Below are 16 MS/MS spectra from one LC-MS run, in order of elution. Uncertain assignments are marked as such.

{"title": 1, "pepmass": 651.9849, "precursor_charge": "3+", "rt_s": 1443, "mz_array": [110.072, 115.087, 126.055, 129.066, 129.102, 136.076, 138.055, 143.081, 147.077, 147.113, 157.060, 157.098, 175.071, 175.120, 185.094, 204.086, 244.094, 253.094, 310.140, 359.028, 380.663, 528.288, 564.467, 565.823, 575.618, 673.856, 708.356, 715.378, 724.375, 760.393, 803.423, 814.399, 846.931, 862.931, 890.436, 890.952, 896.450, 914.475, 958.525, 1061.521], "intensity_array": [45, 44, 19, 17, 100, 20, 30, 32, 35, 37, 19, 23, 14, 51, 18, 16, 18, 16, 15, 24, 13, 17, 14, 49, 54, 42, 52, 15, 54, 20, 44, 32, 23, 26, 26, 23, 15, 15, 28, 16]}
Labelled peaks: 175.120 (y1); 958.525 (y8); 565.823 (y10 2+); 673.856 (y12 2+); 724.375 (y13 2+); 803.423 (y15 2+); 846.931 (y16 2+); 175.071 (b2); 890.436 (b18 2+); 715.378 (y13-H2O 2+); 157.060 (b2-H2O); 244.094 (b3-H2O); 147.077 (a2)
Interpretation: SSSSSATTDTATSTQRPLR
Estimated confidence: fairly high
Competing matches: none close

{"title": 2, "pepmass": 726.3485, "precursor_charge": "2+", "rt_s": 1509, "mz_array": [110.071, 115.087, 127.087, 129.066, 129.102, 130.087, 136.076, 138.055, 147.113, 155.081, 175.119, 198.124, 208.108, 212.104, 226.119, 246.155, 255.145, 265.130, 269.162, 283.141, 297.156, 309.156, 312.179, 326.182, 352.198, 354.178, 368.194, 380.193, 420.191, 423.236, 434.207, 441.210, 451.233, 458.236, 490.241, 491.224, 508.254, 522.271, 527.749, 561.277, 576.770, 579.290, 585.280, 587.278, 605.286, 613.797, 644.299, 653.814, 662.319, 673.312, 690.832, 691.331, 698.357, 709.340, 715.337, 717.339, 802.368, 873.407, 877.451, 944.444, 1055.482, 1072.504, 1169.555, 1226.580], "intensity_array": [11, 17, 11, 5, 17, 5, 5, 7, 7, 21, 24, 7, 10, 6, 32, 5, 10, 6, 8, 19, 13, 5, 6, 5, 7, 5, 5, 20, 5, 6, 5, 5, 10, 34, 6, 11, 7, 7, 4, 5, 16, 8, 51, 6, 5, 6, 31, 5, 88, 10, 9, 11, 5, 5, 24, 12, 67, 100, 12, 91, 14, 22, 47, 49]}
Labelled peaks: 175.119 (y1); 458.236 (y4); 587.278 (y5); 644.299 (y6); 715.337 (y7); 802.368 (y8); 873.407 (y9); 944.444 (y10); 1072.504 (y11); 1169.555 (y12); 585.280 (y12 2+); 1226.580 (y13); 613.797 (y13 2+); 662.319 (y14 2+); 690.832 (y15 2+); 129.066 (b2); 226.119 (b3); 283.141 (b4); 380.193 (b5); 508.254 (b6); 579.290 (b7); 441.210 (y4-NH3); 1055.482 (y11-NH3); 527.749 (y11-H2O 2+); 576.770 (y12-NH3 2+); 208.108 (b3-H2O); 265.130 (b4-H2O); 490.241 (b6-H2O); 491.224 (b6-NH3); 561.277 (b7-H2O); 198.124 (a3); 255.145 (a4); 352.198 (a5); 717.339 (precursor-H2O 2+); 127.087 (internal-GP-CO); 155.081 (internal-GP); 212.104 (internal-GPG); 297.156 (internal-PQA); 309.156 (internal-GPGP); 354.178 (internal-GPQA); 368.194 (internal-PQAA); 451.233 (internal-PGPQA); 522.271 (internal-PGPQAA); 691.331 (y15 2+ iso1)
Interpretation: AGPGPQAASAGEGPER
Estimated confidence: high
Competing matches: none close

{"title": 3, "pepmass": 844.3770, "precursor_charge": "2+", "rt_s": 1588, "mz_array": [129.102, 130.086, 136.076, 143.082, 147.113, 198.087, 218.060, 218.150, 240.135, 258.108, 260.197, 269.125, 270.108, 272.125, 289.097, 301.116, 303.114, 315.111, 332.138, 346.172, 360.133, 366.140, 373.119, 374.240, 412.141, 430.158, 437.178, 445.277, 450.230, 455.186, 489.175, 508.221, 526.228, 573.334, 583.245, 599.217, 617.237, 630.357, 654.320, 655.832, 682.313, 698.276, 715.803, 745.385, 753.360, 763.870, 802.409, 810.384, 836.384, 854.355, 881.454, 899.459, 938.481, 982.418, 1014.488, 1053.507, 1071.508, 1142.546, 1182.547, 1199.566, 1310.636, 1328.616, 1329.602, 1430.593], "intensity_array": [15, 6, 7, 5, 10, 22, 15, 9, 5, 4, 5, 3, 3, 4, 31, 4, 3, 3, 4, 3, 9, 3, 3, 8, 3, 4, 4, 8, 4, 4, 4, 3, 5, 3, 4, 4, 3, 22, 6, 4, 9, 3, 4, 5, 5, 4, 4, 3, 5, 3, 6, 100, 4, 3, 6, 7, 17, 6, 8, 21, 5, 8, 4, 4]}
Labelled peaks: 147.113 (y1); 218.150 (y2); 374.240 (y4); 445.277 (y5); 573.334 (y7); 630.357 (y8); 745.385 (y9); 802.409 (y10); 899.459 (y11); 450.230 (y11 2+); 1014.488 (y12); 1071.508 (y13); 1142.546 (y14); 1199.566 (y15); 1328.616 (y16); 218.060 (b2); 289.097 (b3); 360.133 (b4); 489.175 (b5); 617.237 (b7); 129.102 (y1-H2O); 130.086 (y1-NH3); 881.454 (y11-H2O); 1182.547 (y15-NH3); 332.138 (a4); 143.082 (internal-AA); 258.108 (internal-AEG); 270.108 (internal-GDP); 272.125 (internal-AAE); 301.116 (internal-GAGD); 303.114 (internal-C(cam)AA); 455.186 (internal-PGDGGA)
Interpretation: GC(cam)AAEGAGDPGDGGAAGVAK
Estimated confidence: fairly high
Competing matches: none close

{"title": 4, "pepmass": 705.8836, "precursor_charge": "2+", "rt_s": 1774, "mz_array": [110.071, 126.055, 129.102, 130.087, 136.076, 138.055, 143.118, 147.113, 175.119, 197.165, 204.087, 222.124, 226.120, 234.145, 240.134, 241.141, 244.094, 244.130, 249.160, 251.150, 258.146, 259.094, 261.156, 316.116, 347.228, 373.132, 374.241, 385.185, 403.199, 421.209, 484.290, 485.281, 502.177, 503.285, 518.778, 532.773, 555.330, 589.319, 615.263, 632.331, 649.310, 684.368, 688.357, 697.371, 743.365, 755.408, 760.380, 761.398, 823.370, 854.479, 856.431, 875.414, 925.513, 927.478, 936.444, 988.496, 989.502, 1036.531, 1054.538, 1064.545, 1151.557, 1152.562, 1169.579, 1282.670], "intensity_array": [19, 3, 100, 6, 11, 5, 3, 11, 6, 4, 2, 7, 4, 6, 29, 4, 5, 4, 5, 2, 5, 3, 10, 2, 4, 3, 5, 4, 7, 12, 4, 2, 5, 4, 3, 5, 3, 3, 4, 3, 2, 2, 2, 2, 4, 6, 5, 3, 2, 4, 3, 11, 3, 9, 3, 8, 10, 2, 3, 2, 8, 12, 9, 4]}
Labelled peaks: 147.113 (y1); 234.145 (y2); 347.228 (y3); 484.290 (y4); 555.330 (y5); 684.368 (y6); 755.408 (y7); 854.479 (y8); 925.513 (y9); 1054.538 (y10); 1169.579 (y11); 1282.670 (y12); 856.431 (b8); 927.478 (b9); 1064.545 (b10); 532.773 (b10 2+); 589.319 (b11 2+); 129.102 (y1-H2O); 130.087 (y1-NH3); 1036.531 (y10-H2O); 518.778 (y10-H2O 2+); 1151.557 (y11-H2O); 1152.562 (y11-NH3); 697.371 (precursor-NH3 2+); 316.116 (internal-DEA); 110.071 (imm H)
Interpretation: KLDEAVAEAHLSK
Estimated confidence: high
Competing matches: none close

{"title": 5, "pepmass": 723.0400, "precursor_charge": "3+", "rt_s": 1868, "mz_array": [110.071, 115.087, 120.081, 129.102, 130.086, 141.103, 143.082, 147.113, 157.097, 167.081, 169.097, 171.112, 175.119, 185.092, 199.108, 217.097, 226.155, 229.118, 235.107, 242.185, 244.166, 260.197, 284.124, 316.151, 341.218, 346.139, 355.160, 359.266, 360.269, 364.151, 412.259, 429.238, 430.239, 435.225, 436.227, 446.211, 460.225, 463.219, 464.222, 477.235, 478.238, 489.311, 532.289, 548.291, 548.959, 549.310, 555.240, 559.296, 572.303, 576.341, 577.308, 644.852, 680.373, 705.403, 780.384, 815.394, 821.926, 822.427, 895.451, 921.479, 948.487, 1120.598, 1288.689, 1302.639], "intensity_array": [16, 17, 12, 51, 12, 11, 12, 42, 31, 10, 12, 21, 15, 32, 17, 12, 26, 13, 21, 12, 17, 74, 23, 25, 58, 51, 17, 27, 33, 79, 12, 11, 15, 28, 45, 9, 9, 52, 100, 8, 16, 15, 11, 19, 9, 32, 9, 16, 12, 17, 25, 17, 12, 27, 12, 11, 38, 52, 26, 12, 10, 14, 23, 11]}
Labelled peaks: 147.113 (y1); 244.166 (y2); 341.218 (y3); 171.112 (y3 2+); 412.259 (y4); 895.451 (y9); 1120.598 (y11); 1288.689 (y13); 644.852 (y13 2+); 680.373 (y14 2+); 821.926 (y17 2+); 143.082 (b2); 129.102 (y1-H2O); 130.086 (y1-NH3); 226.155 (y2-H2O); 780.384 (y8-H2O); 115.087 (a2); 284.124 (internal-PAD); 355.160 (internal-PADA); 555.240 (internal-PGEAEA); 822.427 (y17 2+ iso1)
Interpretation: AAPSPTPADAPAPKPGEAEAPPK
Estimated confidence: fairly high
Competing matches: none close

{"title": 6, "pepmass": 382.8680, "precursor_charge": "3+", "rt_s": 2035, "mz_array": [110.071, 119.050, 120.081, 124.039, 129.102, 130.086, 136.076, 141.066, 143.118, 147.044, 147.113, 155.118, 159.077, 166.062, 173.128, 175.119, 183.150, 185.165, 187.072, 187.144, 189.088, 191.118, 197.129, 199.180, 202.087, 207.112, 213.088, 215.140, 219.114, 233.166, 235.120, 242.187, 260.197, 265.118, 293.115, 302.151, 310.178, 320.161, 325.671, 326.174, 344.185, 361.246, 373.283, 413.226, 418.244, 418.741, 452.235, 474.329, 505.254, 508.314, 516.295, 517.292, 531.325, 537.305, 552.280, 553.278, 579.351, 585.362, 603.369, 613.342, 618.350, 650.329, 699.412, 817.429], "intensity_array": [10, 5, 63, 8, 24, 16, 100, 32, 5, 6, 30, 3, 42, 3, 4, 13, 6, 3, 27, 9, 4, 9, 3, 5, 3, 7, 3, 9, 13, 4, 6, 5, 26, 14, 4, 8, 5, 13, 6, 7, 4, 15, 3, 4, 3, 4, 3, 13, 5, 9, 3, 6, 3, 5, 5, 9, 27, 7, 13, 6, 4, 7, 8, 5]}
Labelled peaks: 175.119 (y1); 413.226 (y3); 613.342 (y5); 817.429 (y7); 173.128 (a2); 110.071 (imm H); 120.081 (imm F)
Interpretation: LSEGFSIHTR
Estimated confidence: fairly high
Competing matches: none close

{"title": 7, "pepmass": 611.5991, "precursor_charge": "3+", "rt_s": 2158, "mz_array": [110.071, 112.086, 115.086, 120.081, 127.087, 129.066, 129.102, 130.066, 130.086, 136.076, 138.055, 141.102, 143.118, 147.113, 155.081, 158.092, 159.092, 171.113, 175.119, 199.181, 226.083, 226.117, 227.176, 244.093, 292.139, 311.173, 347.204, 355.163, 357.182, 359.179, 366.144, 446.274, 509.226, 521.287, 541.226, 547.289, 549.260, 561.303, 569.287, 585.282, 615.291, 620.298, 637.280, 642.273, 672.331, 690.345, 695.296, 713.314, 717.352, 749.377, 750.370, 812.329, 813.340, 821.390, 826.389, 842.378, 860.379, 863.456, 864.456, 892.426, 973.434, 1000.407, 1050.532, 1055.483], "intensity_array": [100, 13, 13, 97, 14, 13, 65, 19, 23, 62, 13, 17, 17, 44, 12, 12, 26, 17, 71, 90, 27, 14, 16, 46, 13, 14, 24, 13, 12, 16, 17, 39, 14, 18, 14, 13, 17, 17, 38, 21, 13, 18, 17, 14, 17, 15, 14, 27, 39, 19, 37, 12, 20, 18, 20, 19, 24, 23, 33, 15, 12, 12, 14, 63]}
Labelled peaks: 147.113 (y1); 569.287 (y5); 826.389 (y8); 973.434 (y9); 642.273 (b6); 713.314 (b7); 860.379 (b8); 129.102 (y1-H2O); 130.086 (y1-NH3); 695.296 (b7-H2O); 171.113 (a2); 292.139 (internal-PGH); 355.163 (internal-PQE); 541.226 (internal-PQEAD); 110.071 (imm H); 120.081 (imm F)
Interpretation: TPQEADAFM(ox)GAEPGHMK
Estimated confidence: fairly high
Competing matches: none close

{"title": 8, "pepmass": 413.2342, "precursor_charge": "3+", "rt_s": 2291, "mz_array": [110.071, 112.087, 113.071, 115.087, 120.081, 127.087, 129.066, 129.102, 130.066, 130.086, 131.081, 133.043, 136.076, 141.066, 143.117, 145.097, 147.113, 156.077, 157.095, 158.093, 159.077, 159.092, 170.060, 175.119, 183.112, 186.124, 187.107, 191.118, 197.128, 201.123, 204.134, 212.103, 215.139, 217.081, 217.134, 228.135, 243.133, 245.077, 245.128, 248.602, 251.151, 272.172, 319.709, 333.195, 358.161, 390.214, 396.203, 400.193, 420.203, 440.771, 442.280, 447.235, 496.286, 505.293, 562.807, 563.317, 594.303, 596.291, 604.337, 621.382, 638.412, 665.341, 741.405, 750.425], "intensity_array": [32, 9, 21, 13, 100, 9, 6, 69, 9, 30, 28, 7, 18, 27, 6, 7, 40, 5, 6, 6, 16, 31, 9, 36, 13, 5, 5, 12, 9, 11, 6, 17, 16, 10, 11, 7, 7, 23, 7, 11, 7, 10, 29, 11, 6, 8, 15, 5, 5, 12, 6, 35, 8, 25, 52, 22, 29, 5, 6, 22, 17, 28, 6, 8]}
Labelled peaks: 175.119 (y1); 272.172 (y2); 638.412 (y5); 319.709 (y5 2+); 440.771 (y7 2+); 505.293 (y8 2+); 562.807 (y9 2+); 358.161 (b3); 158.093 (y1-NH3); 621.382 (y5-NH3); 750.425 (y6-NH3); 496.286 (y8-H2O 2+); 201.123 (a2); 112.087 (imm R-NH3)
Interpretation: IDELEPLRPR
Estimated confidence: high
Competing matches: none close
Probable co-eluting peptide: GTAFGGWK (2+), giving 147.113 (y1); 159.077 (b2); 333.195 (y2); 390.214 (y3); 447.235 (y4); 594.303 (y5); 665.341 (y6)

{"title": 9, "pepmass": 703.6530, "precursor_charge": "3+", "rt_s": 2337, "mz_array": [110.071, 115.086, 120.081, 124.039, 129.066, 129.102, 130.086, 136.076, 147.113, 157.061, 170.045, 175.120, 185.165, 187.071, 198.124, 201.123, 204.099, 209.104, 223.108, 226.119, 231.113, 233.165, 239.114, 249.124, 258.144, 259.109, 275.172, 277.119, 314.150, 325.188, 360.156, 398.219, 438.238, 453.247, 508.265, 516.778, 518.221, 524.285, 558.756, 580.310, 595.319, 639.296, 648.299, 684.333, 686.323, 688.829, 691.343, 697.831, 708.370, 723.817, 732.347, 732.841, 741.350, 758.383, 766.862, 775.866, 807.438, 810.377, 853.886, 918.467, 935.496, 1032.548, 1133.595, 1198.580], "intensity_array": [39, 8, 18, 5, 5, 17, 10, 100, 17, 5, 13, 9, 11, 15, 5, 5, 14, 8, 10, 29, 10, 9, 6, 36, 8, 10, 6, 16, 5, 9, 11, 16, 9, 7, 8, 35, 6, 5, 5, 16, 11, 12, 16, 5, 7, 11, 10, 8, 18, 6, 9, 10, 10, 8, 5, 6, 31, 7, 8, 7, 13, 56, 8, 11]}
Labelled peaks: 204.099 (y2); 398.219 (b3); 648.299 (b12 2+); 697.831 (b13 2+); 741.350 (b14 2+); 187.071 (y2-NH3); 639.296 (b12-H2O 2+); 688.829 (b13-H2O 2+); 732.347 (b14-H2O 2+); 732.841 (b14-NH3 2+); 775.866 (b15-H2O 2+); 233.165 (a2); 110.071 (imm H); 120.081 (imm F); 136.076 (imm Y)
Interpretation: FIHTNWTGHGGSVSSSSYNA
Estimated confidence: fairly high
Competing matches: none close

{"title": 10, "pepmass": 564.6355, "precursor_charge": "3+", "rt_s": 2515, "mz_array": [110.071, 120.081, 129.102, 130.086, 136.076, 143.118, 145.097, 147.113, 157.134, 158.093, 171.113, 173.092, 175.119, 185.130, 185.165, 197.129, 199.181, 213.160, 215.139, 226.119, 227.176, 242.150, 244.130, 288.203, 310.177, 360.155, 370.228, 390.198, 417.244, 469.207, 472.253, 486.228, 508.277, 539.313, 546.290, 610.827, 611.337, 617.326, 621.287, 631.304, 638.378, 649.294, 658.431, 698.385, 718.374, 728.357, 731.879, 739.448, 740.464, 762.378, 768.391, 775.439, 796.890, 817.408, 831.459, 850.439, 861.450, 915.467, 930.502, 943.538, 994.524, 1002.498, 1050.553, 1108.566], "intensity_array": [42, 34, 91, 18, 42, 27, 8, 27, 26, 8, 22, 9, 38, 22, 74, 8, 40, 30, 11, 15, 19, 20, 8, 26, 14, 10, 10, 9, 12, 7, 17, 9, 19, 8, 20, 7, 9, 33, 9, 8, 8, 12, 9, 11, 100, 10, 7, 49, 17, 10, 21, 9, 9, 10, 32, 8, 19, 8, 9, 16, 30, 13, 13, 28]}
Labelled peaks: 175.119 (y1); 288.203 (y2); 417.244 (y3); 546.290 (y4); 617.326 (y5); 718.374 (y6); 831.459 (y7); 994.524 (y8); 1108.566 (y9); 213.160 (b2); 698.385 (b7); 861.450 (b8); 158.093 (y1-NH3); 185.165 (a2); 242.150 (internal-LAG); 136.076 (imm Y)
Interpretation: VLAGDKNYITAEELR
Estimated confidence: high
Competing matches: none close

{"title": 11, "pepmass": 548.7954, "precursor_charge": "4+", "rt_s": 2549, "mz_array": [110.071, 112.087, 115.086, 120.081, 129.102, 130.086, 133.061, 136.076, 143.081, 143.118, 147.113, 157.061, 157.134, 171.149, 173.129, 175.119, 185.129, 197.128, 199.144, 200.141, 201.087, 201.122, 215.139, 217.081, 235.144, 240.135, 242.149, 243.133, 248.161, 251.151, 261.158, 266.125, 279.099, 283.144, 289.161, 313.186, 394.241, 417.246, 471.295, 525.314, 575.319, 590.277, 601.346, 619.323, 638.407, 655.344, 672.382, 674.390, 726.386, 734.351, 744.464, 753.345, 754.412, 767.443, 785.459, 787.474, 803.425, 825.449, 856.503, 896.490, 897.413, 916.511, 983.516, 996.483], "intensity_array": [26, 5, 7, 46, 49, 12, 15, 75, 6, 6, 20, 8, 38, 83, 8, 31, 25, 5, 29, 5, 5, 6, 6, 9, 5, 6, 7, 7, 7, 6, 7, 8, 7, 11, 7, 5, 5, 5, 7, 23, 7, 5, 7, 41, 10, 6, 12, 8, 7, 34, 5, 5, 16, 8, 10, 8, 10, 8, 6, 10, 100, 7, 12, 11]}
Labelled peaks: 147.113 (y1); 525.314 (y5); 767.443 (y7); 896.490 (y8); 983.516 (y9); 185.129 (b2); 129.102 (y1-H2O); 130.086 (y1-NH3); 157.134 (a2); 110.071 (imm H)
Interpretation: LASEAKPAAVAAESEEIGAHIK
Estimated confidence: fairly high
Competing matches: none close
Probable co-eluting peptide: VVYDAMIER (2+), giving 175.119 (y1); 199.144 (b2); 417.246 (y3); 619.323 (y5); 734.351 (y6); 897.413 (y7); 996.483 (y8)

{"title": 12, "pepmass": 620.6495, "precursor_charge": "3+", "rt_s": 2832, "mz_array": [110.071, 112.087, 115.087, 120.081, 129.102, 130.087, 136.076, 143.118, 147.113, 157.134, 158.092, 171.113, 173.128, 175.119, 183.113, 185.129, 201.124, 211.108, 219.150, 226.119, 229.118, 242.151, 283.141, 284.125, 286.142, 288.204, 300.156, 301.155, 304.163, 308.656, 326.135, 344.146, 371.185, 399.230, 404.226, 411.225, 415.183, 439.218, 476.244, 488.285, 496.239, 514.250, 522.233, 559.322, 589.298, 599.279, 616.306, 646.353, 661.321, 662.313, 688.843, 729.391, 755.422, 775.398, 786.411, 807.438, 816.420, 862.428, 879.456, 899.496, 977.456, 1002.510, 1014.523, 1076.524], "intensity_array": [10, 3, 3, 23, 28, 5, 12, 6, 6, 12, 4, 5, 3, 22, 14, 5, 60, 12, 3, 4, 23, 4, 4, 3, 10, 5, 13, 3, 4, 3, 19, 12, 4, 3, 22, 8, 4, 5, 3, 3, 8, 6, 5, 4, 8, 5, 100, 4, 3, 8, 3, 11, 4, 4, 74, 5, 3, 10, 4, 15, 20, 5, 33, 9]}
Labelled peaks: 147.113 (y1); 171.113 (y3 2+); 304.163 (y5 2+); 807.438 (y7); 404.226 (y7 2+); 816.420 (y15 2+); 229.118 (b2); 616.306 (b6); 308.656 (b6 2+); 129.102 (y1-H2O); 130.087 (y1-NH3); 211.108 (b2-H2O); 599.279 (b6-NH3); 201.124 (a2); 110.071 (imm H); 112.087 (imm R-NH3)
Interpretation: EVSGSRVNHSVTHEPPK
Estimated confidence: fairly high
Competing matches: none close

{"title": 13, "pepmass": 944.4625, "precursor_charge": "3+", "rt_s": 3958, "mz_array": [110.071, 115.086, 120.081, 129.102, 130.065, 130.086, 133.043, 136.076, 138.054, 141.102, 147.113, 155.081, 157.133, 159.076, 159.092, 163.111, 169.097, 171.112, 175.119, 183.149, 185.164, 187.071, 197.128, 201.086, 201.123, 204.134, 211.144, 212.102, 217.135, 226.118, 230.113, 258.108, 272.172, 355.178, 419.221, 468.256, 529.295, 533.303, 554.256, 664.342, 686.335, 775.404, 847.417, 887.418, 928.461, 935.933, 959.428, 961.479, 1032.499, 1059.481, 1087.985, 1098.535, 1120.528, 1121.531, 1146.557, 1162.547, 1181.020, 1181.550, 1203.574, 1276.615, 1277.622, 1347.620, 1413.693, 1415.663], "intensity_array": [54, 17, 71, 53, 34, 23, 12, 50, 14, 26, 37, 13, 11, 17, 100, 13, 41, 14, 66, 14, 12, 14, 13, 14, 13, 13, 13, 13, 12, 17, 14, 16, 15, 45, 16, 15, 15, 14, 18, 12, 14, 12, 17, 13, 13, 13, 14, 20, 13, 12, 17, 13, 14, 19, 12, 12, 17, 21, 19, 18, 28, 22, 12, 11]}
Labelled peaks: 147.113 (y1); 775.404 (y7); 961.479 (y9); 1032.499 (y10); 1347.620 (y13); 686.335 (b6); 1146.557 (b10); 1203.574 (b11); 129.102 (y1-H2O); 130.086 (y1-NH3); 130.065 (y2-NH3 2+); 887.418 (y8-NH3); 928.461 (b8-H2O); 120.081 (imm F)
Interpretation: KEELGELFAEGPALGEEAGEADLSIEK
Estimated confidence: low
Competing matches: none close

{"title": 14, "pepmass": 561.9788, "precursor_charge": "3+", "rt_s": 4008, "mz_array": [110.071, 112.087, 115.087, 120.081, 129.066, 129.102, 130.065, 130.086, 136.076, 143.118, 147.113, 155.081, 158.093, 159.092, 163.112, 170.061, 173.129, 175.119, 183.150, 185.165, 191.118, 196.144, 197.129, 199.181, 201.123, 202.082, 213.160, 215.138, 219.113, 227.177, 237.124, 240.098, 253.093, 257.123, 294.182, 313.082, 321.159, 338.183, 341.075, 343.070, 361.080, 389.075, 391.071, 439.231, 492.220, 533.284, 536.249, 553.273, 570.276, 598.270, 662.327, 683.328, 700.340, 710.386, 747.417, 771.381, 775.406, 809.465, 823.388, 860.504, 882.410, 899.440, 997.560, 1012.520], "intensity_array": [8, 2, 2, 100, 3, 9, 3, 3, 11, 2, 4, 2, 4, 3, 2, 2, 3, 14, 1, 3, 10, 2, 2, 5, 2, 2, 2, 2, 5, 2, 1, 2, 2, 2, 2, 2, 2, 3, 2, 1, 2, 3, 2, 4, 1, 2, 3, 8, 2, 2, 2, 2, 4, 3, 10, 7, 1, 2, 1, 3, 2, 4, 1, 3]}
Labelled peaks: 175.119 (y1); 747.417 (y6); 860.504 (y7); 997.560 (y8); 227.177 (b2); 158.093 (y1-NH3); 199.181 (a2); 197.129 (internal-LT-H2O); 215.138 (internal-LT); 110.071 (imm H); 112.087 (imm R-NH3); 120.081 (imm F)
Interpretation: ILLTDMHLPSFQLR
Estimated confidence: fairly high
Competing matches: none close

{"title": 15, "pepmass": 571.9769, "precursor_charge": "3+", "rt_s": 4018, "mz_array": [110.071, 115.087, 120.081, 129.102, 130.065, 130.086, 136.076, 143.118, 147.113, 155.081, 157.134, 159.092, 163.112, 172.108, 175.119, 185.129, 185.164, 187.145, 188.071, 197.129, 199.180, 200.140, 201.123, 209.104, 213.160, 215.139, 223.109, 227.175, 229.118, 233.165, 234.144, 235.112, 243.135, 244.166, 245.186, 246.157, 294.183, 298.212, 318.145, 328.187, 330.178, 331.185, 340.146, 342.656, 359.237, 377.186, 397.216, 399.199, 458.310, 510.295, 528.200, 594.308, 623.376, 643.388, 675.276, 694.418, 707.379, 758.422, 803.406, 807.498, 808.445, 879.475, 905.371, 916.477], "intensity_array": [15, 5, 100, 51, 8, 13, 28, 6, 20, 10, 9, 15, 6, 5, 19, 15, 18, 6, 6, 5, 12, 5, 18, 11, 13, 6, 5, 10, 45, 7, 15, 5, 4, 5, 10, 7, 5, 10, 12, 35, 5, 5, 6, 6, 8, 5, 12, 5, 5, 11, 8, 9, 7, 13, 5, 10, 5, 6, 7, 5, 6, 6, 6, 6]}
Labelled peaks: 147.113 (y1); 294.183 (y2); 594.308 (y4); 707.379 (y5); 808.445 (y6); 879.475 (y7); 129.102 (y1-H2O); 130.086 (y1-NH3); 318.145 (internal-PGY); 120.081 (imm F); 136.076 (imm Y); 159.092 (imm W)
Interpretation: FKPGYLEATLNWFK
Estimated confidence: fairly high
Competing matches: none close
Probable co-eluting peptide: AHMGMFTELAILYSK (3+), giving 209.104 (b2); 234.144 (y2); 340.146 (b3); 510.295 (y4); 623.376 (y5); 675.276 (b6); 694.418 (y6); 807.498 (y7); 905.371 (b8)

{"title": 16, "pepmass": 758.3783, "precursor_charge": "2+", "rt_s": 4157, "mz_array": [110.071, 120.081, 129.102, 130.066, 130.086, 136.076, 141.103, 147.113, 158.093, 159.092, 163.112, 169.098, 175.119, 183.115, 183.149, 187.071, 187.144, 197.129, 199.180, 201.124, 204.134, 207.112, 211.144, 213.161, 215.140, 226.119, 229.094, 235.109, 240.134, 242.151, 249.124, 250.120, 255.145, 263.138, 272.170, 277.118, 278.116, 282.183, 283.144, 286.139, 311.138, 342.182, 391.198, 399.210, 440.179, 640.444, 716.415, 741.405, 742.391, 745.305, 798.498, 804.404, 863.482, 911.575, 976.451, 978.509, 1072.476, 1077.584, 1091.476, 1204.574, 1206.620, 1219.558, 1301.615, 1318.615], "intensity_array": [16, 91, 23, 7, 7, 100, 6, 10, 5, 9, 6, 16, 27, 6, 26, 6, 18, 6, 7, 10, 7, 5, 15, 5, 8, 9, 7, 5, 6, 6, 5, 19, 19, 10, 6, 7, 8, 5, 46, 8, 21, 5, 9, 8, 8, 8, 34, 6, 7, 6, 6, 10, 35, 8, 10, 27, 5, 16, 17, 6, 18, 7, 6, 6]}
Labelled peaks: 175.119 (y1); 804.404 (y6); 976.451 (y8); 1091.476 (y9); 1204.574 (y10); 1301.615 (y11); 215.140 (b2); 158.093 (y1-NH3); 197.129 (b2-H2O); 187.144 (a2); 286.139 (internal-IDG); 120.081 (imm F)
Interpretation: TIPIDGDFFSFTR
Estimated confidence: high
Competing matches: none close

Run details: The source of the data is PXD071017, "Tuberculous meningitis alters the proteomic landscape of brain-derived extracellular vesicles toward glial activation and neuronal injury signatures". The sample was obtained from Oryctolagus cuniculus. Sample details: material: brain-derived extracellular vesicles. Peptides were produced with trypsin as the protease. The instrument in this experiment was Orbitrap Exploris 240.